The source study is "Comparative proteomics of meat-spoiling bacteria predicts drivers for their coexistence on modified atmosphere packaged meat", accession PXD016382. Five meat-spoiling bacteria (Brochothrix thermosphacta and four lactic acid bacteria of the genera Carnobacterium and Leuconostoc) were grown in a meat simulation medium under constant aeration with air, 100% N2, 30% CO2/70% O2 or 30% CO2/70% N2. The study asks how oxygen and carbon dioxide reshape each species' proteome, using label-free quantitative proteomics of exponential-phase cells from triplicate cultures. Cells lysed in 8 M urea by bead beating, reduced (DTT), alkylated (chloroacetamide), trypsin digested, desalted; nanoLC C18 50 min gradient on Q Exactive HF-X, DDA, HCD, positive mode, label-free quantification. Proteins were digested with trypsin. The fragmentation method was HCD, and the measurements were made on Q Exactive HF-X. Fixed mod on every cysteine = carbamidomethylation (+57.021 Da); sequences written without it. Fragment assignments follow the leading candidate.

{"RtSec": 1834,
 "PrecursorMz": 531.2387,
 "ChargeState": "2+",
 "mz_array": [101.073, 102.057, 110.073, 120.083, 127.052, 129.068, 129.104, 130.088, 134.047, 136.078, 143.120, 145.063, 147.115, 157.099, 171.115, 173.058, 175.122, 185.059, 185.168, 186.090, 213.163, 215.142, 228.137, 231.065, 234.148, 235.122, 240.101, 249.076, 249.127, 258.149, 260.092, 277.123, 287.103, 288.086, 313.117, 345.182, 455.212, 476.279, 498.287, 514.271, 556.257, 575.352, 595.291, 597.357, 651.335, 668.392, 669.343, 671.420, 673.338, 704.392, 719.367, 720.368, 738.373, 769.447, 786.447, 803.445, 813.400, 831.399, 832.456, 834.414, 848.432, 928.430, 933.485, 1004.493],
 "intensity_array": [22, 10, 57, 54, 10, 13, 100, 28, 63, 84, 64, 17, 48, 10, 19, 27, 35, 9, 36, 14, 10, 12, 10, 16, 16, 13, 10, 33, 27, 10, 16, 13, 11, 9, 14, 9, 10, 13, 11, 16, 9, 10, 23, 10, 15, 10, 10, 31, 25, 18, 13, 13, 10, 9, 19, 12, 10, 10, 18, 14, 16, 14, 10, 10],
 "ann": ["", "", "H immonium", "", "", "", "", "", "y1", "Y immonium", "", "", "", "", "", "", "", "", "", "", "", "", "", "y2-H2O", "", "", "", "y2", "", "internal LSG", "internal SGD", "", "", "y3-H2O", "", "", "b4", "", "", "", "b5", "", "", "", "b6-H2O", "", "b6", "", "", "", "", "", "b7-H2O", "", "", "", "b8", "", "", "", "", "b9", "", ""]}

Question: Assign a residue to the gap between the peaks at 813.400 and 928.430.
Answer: The interval measures 115.030 and matches aspartate (D), residue mass 115.027.

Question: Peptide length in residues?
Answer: It contains 10 residues.

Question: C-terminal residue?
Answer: Aspartate, written D.

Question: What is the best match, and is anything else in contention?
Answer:
1) YGPHTLSGDD (prob. 99%)

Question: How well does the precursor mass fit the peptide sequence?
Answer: The expected m/z is 531.2304, making the error +15.7 ppm.

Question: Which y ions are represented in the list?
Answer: y1 and y2.

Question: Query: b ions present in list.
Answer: b4, b5, b6, b8 and b9.

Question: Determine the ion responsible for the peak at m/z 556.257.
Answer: The peak at m/z 556.257 is b5: the first 5 residues (YGPHT), charge 1+.